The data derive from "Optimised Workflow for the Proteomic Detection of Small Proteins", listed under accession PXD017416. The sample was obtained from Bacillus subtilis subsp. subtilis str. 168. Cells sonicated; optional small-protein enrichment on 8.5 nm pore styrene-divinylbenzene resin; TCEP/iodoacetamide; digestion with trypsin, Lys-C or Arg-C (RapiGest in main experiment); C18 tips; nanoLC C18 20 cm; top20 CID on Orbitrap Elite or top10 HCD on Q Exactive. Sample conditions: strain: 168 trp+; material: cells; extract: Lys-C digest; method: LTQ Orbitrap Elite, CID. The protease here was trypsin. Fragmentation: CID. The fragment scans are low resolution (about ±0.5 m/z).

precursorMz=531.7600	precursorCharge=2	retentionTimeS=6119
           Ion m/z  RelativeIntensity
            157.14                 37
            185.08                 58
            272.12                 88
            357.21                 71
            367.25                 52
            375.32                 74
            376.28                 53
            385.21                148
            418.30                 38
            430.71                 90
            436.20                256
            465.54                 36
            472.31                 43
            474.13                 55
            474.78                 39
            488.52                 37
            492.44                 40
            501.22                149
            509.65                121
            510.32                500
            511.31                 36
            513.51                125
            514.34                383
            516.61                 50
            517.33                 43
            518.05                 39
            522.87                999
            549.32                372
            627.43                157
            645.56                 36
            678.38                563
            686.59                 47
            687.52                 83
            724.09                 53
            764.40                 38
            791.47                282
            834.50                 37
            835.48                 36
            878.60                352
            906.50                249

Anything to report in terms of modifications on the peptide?
Yes; carbamylation on the N-terminus and carbamidomethylation on C6.

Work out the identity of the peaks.
prec-H2O(2+) at 522.87; y5 at 678.38; b4 at 514.34; y4 at 549.32; y6 at 791.47; y3 at 436.20; y7 at 906.50; b5 at 627.43; b3 at 385.21; b2 at 272.12; a3 at 357.21; b3-H2O at 367.25; y3-H2O at 418.30; b1 at 157.14

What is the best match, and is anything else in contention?
(carb)-LDLELC(cam)EK (prob. 0.90)

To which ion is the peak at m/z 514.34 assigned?
The identity of the m/z 514.34 peak is b4: the first 4 residues (LDLE), charge 1+.

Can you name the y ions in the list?
y3, y4, y5, y6 and y7.